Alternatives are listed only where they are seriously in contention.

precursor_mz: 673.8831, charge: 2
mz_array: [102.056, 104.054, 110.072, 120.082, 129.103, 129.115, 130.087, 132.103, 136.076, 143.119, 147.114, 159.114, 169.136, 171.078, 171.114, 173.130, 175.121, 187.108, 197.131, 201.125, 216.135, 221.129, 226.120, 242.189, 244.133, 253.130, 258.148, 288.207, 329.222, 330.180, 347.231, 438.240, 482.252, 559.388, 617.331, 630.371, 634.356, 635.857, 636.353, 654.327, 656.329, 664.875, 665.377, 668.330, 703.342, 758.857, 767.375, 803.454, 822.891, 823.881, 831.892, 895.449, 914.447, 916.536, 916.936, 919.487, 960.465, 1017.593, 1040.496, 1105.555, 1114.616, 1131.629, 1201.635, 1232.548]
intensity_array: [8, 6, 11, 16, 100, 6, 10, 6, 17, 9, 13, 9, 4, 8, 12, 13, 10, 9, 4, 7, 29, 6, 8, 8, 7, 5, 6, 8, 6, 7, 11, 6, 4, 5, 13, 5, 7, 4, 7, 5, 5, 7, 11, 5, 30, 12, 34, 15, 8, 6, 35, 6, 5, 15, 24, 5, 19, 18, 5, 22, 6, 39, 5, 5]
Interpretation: SKNTIEDLVSLK
Confidence in the match: near certain, 99%
Explained intensity: 41%
Backbone bonds with an ion: 8 of 11
Peptide ends: one end was not made by the enzyme
Fragment annotation: {"102.056": "E immonium", "129.103": "y1-H2O", "130.087": "y1-NH3", "147.114": "y1", "216.135": "b2", "242.189": "y2-H2O", "329.222": "y3-H2O", "330.180": "b3", "347.231": "y3", "559.388": "y5", "630.371": "y11(2+)", "656.329": "b6-NH3", "664.875": "prec-H2O(2+)", "665.377": "prec-NH3(2+)", "803.454": "y7", "916.536": "y8", "1017.593": "y9", "1114.616": "y10-NH3", "1131.629": "y10"}

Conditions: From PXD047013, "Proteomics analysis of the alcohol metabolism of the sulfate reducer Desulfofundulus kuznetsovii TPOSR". Derived from Desulfofundulus sp. TPOSR. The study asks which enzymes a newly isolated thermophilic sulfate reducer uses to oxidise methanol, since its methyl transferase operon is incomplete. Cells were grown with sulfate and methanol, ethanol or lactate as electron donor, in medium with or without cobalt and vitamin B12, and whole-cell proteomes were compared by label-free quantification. Sample conditions: strain: TPOSR (DSM 110707); genome: GCF_011393055.1; material: cells; treatment: methanol (20 mM) as electron donor; time: mid-exponential phase. The proteins were cleaved with trypsin. Instrument: Orbitrap Exploris 480, HCD.